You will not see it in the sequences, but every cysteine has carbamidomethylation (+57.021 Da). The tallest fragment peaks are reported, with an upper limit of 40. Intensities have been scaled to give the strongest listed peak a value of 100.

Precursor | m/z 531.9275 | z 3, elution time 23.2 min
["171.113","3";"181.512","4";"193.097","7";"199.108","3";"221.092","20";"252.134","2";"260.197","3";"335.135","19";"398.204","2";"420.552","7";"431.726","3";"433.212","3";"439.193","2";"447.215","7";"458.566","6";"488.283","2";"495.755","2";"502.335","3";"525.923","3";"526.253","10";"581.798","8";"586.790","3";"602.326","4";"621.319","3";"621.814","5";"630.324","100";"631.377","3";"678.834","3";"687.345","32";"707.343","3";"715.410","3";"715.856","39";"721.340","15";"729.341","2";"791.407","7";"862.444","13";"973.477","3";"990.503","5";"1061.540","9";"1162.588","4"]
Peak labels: y2 +IK (260.197), y4 +NK (502.335), y5 +E (631.377), y6 +C (791.407), y7 +A (862.444), y7^2+ (431.726), y8 +Q (990.503), y8^2+ (495.755), y9 +A (1061.540), y10 +T (1162.588), y10^2+ (581.798), y11^2+ +P (630.324), y11^3+ (420.552), y12^2+ +N (687.345), y12^3+ (458.566), y13^2+ +G (715.856), b2 +YG (221.092), b3 +N (335.135), y8-NH3 (973.477), y11-H2O^2+ (621.319), y11-NH3^2+ (621.814), y12-NH3^2+ (678.834), y13-NH3^2+ (707.343), a2 (193.097), p-H2O^3+ (525.923), p-NH3^3+ (526.253), PT-CO internal (171.113), PT internal (199.108), PTAQ internal (398.204)
Sequence: YGNPTAQACENKIK 99%
Chemical formula: C67H108N20O23S; Monoisotopic mass: 1592.7617 Da; Backbone bonds with an ion: 11 of 13; Species: Chlamydomonas reinhardtii; Measured neutral mass: 1592.761 Da

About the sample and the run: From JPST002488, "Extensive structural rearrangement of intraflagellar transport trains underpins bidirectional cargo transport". The material is from Chlamydomonas reinhardtii. The study determines the structure of retrograde intraflagellar transport trains in Chlamydomonas cilia using cryo-electron tomography and in situ cross-linking mass spectrometry. Cilia from a temperature-sensitive dynein-2 mutant, shifted to the restrictive temperature to enrich retrograde trains, were cross-linked with DSSO during deciliation. Size-exclusion fractions of the digest were analysed by LC-MS in two independent preparations. Sample conditions: strain: CC-4422 (dhc1b-3, mt+); genotype: dhc1b-3 temperature-sensitive dynein-2 heavy chain mutant; material: cilia; treatment: 34 °C for 10 hours, in situ DSSO cross-linking; medium: Tris-acetate-phosphate (TAP); extract: DSSO cross-linked peptides, size exclusion chromatography fraction; fraction: SEC B12. Proteolysis: trypsin. Run on Orbitrap Eclipse.